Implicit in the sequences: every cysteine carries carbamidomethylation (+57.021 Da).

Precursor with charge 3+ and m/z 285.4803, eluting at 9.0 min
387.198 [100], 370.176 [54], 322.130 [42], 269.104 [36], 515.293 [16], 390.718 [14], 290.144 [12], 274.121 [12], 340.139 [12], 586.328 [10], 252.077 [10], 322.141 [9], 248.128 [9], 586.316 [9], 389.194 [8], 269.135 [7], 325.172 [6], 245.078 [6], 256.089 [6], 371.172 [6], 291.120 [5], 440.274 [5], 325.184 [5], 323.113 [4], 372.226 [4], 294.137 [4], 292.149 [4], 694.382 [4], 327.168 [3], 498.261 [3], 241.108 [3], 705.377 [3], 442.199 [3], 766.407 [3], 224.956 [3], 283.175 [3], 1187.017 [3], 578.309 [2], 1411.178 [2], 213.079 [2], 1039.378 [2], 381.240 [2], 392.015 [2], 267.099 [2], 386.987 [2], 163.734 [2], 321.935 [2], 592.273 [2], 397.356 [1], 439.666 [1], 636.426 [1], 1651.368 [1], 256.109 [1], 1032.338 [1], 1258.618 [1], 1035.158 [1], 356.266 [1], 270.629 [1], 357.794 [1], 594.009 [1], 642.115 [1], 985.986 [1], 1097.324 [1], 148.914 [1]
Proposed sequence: HMAKPDR (95%)
Monoisotopic mass: 853.4229 Da
Mass error: -4.4 ppm
Intensity explained: 60%
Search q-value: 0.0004
Organism: Candidatus Lokiarchaeum
Measured neutral mass: 853.419 Da
Order not shown by the fragments: H1-M2, D6-R7
Assigned peaks:
| m/z | ion |
|---|---|
| 387.198 | y3 |
| 370.176 | y3-NH3 |
| 322.130 | b3-H2O |
| 269.104 | b2 |
| 515.293 | y4 |
| 290.144 | y2 |
| 340.139 | b3 |
| 586.328 | y5 |
| 498.261 | y4-NH3 |
| 241.108 | a2 |

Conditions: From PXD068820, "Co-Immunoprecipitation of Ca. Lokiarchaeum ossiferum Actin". The analysed material came from Candidatus Lokiarchaeum ossiferum. The study asks which proteins interact with the archaeal actin homologue (Lokiactin) in the Asgard archaeon Candidatus Lokiarchaeum ossiferum, as part of work on actin-dependent protrusion dynamics and crawling motility. Formaldehyde-crosslinked enrichment cultures were lysed, and Lokiactin complexes were immunoprecipitated with an anti-Lokiactin antibody, with IgG beads as the negative control, in replicate pull-downs. Sample details: material: formaldehyde-crosslinked cell lysate; treatment: anti-Lokiactin antibody pull-down; extract: immunoprecipitation, on-bead digest. The protein sample was treated with trypsin for digestion. Instrument of acquisition: timsTOF HT.